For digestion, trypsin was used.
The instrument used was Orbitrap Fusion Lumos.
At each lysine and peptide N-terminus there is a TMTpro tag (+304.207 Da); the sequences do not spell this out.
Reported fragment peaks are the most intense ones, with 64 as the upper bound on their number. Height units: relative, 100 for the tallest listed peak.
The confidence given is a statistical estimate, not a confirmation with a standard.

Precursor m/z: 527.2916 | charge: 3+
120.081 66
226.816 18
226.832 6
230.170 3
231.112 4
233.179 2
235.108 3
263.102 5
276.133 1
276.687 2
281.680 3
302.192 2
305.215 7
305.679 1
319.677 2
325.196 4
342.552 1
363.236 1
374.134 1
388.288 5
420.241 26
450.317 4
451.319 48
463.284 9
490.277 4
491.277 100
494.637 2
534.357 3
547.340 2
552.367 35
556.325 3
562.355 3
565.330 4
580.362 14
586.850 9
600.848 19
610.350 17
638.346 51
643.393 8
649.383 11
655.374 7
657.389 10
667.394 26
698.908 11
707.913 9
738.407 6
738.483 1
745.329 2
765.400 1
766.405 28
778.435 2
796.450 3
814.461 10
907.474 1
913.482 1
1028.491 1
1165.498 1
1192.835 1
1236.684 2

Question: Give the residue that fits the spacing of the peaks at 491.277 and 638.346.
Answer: The interval measures 147.069 and matches phenylalanine (F), residue mass 147.068.

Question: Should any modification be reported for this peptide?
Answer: The answer is no.

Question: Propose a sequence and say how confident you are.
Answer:
  DAFQFDTK [very high, 99%]

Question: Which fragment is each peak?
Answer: b2 491.277, Imm-F 120.081, b3 638.346, y1 451.319, y2 552.367, b4 766.405, y3 667.394, b1 420.241, a3 610.350, y3-H2O 649.383, y4 814.461, a2 463.284, tag ion 305.215, a4 738.407, internal FD 263.102, y3-H2O++ 325.196, y4-H2O 796.450, internal FD-CO 235.108, y2-H2O 534.357, y2++ 276.687, internal FQ 276.133, b6 1028.491